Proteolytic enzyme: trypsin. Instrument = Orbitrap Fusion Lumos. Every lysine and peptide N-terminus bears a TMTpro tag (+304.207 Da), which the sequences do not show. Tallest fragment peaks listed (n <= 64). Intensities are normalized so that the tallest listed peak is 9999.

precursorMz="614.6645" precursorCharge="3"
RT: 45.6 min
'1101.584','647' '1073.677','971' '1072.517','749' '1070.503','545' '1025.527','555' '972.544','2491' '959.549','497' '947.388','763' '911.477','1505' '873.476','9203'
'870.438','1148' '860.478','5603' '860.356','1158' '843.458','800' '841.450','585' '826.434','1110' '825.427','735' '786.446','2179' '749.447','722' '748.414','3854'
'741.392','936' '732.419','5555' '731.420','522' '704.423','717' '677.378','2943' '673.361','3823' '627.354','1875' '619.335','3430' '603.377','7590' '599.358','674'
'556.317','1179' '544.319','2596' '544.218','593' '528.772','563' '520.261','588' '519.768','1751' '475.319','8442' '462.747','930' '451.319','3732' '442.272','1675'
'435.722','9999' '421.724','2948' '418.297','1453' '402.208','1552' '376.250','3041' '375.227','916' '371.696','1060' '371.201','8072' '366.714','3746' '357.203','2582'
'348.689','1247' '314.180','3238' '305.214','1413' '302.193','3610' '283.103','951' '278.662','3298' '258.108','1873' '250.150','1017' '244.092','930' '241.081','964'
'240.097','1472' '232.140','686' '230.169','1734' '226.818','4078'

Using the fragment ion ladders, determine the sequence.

Since the precursor at m/z 614.6645 has charge 3+, its neutral mass is 1840.972 Da.

From the C-terminus, the y series, with water plus one proton (19.018) as its origin:
y(n) 544.319: +525.301 = an unresolved gap
y(n) 673.361: +129.042 = E
y(n) 786.446: +113.085 = L/I
y(n) 873.476: +87.030 = S
y(n) 972.544: +99.068 = V
y(n) 1101.584: +129.040 = E
Going from the last y ion to the whole peptide (MH+): 740.39 = an unresolved gap

b series from the N-terminal end, starting value H+ (1.007):
b1 442.272: +441.265 = H with the terminal +304.21
b(n) 556.317: +114.045 = perhaps N, or G + G
b(n) 627.354: +71.037 = A
b(n) 741.392: +114.038 = N
b(n) 870.438: +129.046 = E

From these steps alone: H{114.045}ANEVSLE{525.301}. L stands for leucine or isoleucine, which have the same mass.

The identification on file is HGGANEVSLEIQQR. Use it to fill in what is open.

The gap of 114.045 is GG, calculated 114.043.
The gap of 525.301 is IQQR, calculated 525.302.
Total: 1840.972 Da calculated, 1840.972 Da from the precursor.

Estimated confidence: firm, 99%
Fragment assignments:
544.319 y4
673.361 y5
786.446 y6
873.476 y7
972.544 y8
1101.584 y9
442.272 b1
250.150 b2^2
556.317 b3
278.662 b3^2
627.354 b4
314.180 b4^2
741.392 b5
371.201 b5^2
870.438 b6
435.722 b6^2
528.772 b8^2
519.768 b8-18^2
520.261 b8-17^2
825.427 b13-18^2
599.358 a4
305.214 cleaved tag